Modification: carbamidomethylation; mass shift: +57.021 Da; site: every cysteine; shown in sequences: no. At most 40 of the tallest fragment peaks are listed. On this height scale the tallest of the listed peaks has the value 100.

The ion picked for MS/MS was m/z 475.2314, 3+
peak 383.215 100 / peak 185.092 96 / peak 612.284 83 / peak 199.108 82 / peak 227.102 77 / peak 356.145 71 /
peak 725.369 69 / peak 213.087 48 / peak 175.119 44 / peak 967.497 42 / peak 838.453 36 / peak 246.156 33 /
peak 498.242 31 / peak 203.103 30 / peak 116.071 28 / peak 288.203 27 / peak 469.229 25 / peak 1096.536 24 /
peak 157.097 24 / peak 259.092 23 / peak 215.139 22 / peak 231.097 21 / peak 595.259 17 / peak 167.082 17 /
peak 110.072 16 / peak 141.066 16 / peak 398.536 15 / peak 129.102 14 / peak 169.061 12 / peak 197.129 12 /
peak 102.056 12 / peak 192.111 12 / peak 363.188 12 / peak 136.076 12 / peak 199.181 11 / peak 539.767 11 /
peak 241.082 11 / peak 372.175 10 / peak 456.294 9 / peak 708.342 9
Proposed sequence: (ac)-TSPEELLNDHAR [very strong, 99%]
Modifications: acetylation on the N-terminus
Molecular formula: C59H94N18O23
Calculated mass: 1422.6739 Da
Matched intensity: 89%
Cleavages seen: 10 of 11
Observed mass: 1422.672 Da
Residues the ladder does not order: T1-S2
Peak labels:
| m/z | ion |
|---|---|
| 102.06 | Imm-E |
| 110.07 | Imm-H |
| 116.07 | a1 |
| 157.10 | SP-28 internal |
| 167.08 | SP-18 internal |
| 175.12 | y1 |
| 185.09 | SP internal |
| 192.11 | y3^2 |
| 199.11 | PE-28 internal |
| 203.10 | a2 |
| 213.09 | b2-18 |
| 227.10 | PE internal |
| 231.10 | b2 |
| 241.08 | EE-18 internal |
| 246.16 | y2 |
| 259.09 | EE internal |
| 356.15 | PEE internal |
| 363.19 | y6^2 |
| 372.18 | EEL internal |
| 383.22 | y3 |
| 398.54 | y10^3 |
| 469.23 | prec-18^3 |
| 498.24 | y4 |
| 539.77 | y9-18^2 |
| 595.26 | y5-17 |
| 612.28 | y5 |
| 708.34 | y6-17 |
| 725.37 | y6 |
| 838.45 | y7 |
| 967.50 | y8 |
| 1096.54 | y9 |

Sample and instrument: The biological source of the sample is Homo sapiens. Experimental condition: material: ejaculated spermatozoa. Proteins were cut into peptides with trypsin. For these spectra the fragmentation method was HCD.